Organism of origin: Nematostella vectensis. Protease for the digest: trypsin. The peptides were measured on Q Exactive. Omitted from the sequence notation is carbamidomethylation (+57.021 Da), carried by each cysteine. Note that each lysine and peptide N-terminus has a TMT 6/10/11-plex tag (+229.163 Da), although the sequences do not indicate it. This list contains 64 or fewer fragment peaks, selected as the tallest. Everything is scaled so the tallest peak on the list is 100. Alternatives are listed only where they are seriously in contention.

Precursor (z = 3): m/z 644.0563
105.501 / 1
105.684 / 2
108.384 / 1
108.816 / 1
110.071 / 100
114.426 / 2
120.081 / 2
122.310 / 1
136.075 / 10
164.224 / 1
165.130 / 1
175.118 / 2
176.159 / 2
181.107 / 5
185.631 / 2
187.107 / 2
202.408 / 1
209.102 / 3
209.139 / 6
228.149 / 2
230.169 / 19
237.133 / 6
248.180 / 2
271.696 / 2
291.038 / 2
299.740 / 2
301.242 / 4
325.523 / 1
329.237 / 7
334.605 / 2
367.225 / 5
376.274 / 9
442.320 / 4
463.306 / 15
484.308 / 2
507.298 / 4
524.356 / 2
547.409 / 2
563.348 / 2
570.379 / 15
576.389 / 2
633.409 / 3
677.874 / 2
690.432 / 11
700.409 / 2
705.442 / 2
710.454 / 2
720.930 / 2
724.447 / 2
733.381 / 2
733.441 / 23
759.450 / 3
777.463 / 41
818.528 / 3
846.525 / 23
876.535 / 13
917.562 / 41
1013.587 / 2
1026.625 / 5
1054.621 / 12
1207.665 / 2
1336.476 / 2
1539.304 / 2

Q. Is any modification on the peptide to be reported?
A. None to report.

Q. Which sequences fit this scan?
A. {"VIQYLAHVSGGISK": 0.99}

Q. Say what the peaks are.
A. 110.071 (immonium H), 136.075 (immonium Y), 181.107 (int AH-CO), 187.107 (int VS), 209.102 (int AH), 209.139 (int HV-CO), 230.169 (cleaved tag), 237.133 (int HV), 301.242 (a1), 329.237 (b1), 376.274 (y1), 442.320 (b2), 463.306 (y2), 507.298 (y8(2+)), 570.379 (b3), 576.389 (y3), 633.409 (y4), 690.432 (y5), 705.442 (a4), 733.441 (b4), 759.450 (y6-H2O), 777.463 (y6), 818.528 (a5), 846.525 (b5), 876.535 (y7), 917.562 (b6), 1013.587 (y8), 1026.625 (a7), 1054.621 (b7)

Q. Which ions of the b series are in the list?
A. b1, b2, b3, b4, b5, b6 and b7.